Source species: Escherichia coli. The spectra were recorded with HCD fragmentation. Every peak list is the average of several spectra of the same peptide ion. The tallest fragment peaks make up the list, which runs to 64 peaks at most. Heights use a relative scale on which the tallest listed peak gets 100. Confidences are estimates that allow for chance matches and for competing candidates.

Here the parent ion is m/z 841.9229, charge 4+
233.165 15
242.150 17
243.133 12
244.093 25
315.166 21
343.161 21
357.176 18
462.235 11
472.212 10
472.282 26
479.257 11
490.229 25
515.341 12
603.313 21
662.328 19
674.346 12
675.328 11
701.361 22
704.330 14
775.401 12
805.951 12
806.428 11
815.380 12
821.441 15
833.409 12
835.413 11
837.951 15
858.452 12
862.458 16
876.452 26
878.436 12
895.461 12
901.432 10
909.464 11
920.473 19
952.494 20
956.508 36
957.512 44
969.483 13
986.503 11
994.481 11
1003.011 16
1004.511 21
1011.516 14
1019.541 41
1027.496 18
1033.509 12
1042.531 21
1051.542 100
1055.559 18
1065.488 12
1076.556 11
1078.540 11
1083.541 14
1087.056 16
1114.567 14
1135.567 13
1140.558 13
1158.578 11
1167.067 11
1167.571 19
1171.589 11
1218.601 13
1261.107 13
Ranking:
  GGDIFIIQSTC[+57.0215]APTNDNLMELVVM[+15.9949]VDALRR, probability 60%
  GGDIFIIQSTC[+57.0215]APTNDNLM[+15.9949]ELVVMVDALRR, probability 30%
Protein: Ribose-phosphate pyrophosphokinase (prs, P0A717)
Protein positions: 50-79
Marked peaks, assuming the first:
233.165 15 unknown
242.150 17 IQ internal
243.133 12 EL internal
244.093 25 unknown
315.166 21 a4+
343.161 21 b4+
357.176 18 unknown
462.235 11 a5+
472.212 10 b5-H2O+
472.282 26 unknown
479.257 11 unknown
490.229 25 b5+
515.341 12 y4+
603.313 21 b6+
662.328 19 unknown
674.346 12 unknown
675.328 11 unknown
701.361 22 y18+++
704.330 14 unknown
775.401 12 unknown
805.951 12 y14-CH4SO++
806.428 11 unknown
815.380 12 unknown
821.441 15 unknown
833.409 12 unknown
835.413 11 unknown
837.951 15 y14++
858.452 12 y7-H2O+
862.458 16 unknown
876.452 26 unknown
878.436 12 unknown
895.461 12 y15++
901.432 10 unknown
909.464 11 unknown
920.473 19 unknown
952.494 20 y16++
956.508 36 unknown
957.512 44 y8-H2O+
969.483 13 unknown
986.503 11 unknown
994.481 11 unknown
1003.011 16 y17++
1004.511 21 unknown
1011.516 14 unknown
1019.541 41 y18-CH4SO++
1027.496 18 unknown
1033.509 12 unknown
1042.531 21 y18-H2O++
1051.542 100 y18++
1055.559 18 unknown
1065.488 12 unknown
1076.556 11 unknown
1078.540 11 y19-NH3++
1083.541 14 unknown
1087.056 16 y19++
1114.567 14 unknown
1135.567 13 unknown
1140.558 13 unknown
1158.578 11 unknown
1167.067 11 y20++
1167.571 19 y20++ iso1
1171.589 11 unknown
1218.601 13 unknown
1261.107 13 y22++